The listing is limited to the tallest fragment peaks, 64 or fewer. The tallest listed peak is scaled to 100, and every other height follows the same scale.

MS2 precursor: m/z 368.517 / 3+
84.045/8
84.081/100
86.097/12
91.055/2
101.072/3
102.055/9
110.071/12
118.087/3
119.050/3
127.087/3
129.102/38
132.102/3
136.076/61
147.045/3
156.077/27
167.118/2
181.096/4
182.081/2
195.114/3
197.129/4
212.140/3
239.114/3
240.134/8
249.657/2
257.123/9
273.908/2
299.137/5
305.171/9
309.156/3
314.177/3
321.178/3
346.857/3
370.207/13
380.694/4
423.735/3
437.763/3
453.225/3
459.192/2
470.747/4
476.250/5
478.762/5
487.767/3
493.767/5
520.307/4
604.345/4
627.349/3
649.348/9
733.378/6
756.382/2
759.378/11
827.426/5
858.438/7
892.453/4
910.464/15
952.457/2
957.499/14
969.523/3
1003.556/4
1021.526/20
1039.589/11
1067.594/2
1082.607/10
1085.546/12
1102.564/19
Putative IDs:
1. YYQEAKSSK | probable, 95%
Calculated mass: 1102.5295 Da
Cleavages seen: 4 of 8
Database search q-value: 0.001
Stretches of unproven order: Y2-Q3, A5-K6, S7-K9
Fragment matches: immonium E-H2O at 84.045, immonium K-NH3 at 84.081, immonium Q at 101.072, immonium E at 102.055, y1-H2O at 129.102, immonium Y at 136.076, a2 at 299.137, y3 at 321.178, y7-NH3^2 at 380.694, y8^2 at 470.747, y5 at 520.307, y6 at 649.348

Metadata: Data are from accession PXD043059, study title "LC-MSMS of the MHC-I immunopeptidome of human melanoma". Sampled organism(s): Homo sapiens. Conditions of this sample: extract: MHC class I immunoprecipitated peptides. Take into account that no protease digestion was applied to these peptides. Data were collected on orbitrap.